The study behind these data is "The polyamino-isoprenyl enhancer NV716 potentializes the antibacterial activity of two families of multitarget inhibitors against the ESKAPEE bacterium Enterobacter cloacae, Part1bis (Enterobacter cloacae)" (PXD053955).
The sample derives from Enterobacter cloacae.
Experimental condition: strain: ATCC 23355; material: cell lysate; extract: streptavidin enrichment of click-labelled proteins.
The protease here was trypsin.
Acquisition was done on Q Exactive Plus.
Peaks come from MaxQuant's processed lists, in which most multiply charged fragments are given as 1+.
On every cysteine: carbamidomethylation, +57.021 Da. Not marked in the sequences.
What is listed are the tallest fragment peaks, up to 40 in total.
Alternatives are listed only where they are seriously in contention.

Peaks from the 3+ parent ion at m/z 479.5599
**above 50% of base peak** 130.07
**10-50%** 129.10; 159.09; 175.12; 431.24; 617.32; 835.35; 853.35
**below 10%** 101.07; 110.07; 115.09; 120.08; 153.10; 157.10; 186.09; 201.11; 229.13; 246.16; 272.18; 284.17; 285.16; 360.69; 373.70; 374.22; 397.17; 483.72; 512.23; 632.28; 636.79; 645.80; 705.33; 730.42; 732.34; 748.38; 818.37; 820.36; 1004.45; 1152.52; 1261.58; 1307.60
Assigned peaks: -
Call: not identified